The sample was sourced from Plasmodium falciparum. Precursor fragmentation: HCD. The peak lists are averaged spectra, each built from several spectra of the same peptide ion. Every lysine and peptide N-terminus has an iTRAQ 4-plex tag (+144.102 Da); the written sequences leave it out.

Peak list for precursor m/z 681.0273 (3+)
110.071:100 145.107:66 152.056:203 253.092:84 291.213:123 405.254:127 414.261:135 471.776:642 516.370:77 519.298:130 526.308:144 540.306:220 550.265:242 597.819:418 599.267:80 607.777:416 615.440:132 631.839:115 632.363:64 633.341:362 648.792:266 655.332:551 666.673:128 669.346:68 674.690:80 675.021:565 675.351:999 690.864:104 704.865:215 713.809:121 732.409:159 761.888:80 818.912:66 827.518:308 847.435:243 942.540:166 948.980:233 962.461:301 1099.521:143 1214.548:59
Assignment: VKVPDDHDDVNNNK
Match confidence: 99%
PTMs: only the fixed ones | Formula: C78[13C]9H141N24[15N]3O29 | Calculated mass: 2040.0602 Da | Share of listed intensity explained: 84%
Fragment assignments: 291.21: y1+, 405.25: y2+, 519.30: y3+, 633.34: y4+, 732.41: y5+, 847.44: y6+, 962.46: y7+, 1099.52: y8+, 550.27: y8++, 1214.55: y9+, 607.78: y9++, 713.81: y11++, 516.37: b2+, 615.44: b3+, 827.52: b5+, 414.26: b5++, 942.54: b6+, 471.78: b6++, 540.31: b7++, 597.82: b8++, 655.33: b9++, 704.87: b10++, 761.89: b11++, 818.91: b12++, 599.27: y9-NH3++, 675.02: precursor-H2O+++, 675.35: precursor-NH3+++, 253.09: DH internal, 110.07: imm H, 145.11: tag ion